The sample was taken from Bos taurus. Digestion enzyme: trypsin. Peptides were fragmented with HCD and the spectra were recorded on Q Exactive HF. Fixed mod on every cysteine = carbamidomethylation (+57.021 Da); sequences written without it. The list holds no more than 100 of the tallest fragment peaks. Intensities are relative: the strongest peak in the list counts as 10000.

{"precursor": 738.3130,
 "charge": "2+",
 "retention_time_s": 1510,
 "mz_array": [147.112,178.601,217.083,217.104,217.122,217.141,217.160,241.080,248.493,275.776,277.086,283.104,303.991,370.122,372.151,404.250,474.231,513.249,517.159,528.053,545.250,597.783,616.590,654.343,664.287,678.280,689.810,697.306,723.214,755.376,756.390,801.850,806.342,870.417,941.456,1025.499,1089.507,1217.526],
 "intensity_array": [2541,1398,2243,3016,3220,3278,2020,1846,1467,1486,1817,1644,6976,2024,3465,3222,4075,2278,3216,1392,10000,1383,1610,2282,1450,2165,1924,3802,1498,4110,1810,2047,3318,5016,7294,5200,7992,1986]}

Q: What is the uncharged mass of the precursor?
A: Result 1474.611 Da; calc: (m/z − 1.00728) × 2.

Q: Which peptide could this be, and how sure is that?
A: EEEM(+15.99)ADTSYGTVK
Confidence in the match: 0.99

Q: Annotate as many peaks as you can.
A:
y1 147.112
b2-H2O 241.080
b3-H2O 370.122
y4 404.250
b4-H2O 517.159
y6 654.343
y8 870.417
y9 941.456
y11 1217.526